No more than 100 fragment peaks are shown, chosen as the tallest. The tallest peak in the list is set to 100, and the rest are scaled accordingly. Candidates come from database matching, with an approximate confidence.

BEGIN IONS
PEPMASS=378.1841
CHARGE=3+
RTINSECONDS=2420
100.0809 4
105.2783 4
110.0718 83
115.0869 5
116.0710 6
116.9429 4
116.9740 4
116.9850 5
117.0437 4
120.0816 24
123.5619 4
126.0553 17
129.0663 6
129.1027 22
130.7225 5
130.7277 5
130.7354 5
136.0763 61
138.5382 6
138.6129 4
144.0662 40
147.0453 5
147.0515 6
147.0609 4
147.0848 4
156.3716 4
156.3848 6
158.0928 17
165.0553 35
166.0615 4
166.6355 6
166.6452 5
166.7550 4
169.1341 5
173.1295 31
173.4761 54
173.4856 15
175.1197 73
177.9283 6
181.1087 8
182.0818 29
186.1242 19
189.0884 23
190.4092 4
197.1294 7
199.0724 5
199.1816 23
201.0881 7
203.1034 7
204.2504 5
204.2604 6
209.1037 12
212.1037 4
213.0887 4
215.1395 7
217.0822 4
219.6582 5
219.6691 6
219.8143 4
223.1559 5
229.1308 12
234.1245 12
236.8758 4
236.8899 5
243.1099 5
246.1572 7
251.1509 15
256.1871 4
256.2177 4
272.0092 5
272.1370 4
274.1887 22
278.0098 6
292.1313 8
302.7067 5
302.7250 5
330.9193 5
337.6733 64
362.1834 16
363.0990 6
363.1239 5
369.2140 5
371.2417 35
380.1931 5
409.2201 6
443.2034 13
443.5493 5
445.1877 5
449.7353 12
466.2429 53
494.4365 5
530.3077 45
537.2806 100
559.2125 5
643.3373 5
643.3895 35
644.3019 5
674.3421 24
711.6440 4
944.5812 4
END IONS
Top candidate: DTELHAGYAR
Conf.: confident, 99%
Other candidates: none
Modifications: none | Theoretical neutral mass: 1131.5309 Da | Precursor error: -0.4 ppm | Share of listed intensity explained: 41% | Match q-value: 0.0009 | Protein match: TonB-dependent receptor (DVU_0100, Q72FW3) | Position in protein: 416-425 | Organism: Nitratidesulfovibrio vulgaris | Residues whose order the peaks leave open: D1-T2, E3-L4
Peak identities: 110.0718 [immonium H], 136.0763 [immonium Y], 158.0928 [y1-NH3], 175.1197 [y1], 189.0884 [a2], 199.0724 [b2-H2O], 217.0822 [b2], 229.1308 [y2-NH3], 246.1572 [y2], 292.1313 [int AGY], 337.6733 [y6(2+)], 362.1834 [int ELH-H2O], 380.1931 [int ELH], 409.2201 [y3], 449.7353 [y8-H2O(2+)], 466.2429 [y4], 537.2806 [y5], 674.3421 [y6]

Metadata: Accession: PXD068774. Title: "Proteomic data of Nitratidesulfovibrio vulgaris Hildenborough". The sample under study is from Nitratidesulfovibrio vulgaris str. Hildenborough. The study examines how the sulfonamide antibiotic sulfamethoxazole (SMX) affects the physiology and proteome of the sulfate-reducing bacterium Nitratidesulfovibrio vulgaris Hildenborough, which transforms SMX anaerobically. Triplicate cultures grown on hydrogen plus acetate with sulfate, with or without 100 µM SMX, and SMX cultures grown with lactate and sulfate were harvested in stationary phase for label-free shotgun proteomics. Conditions of this sample: strain: Hildenborough DSM 644; material: whole cell pellet; treatment: no sulfamethoxazole; dose: 0 µM; medium: hydrogen, acetate, sulfate; time: day 31, late stationary phase; extract: tryptic digest of crude extract. Cleaved with trypsin. How were the spectra acquired? On Orbitrap Fusion, using HCD.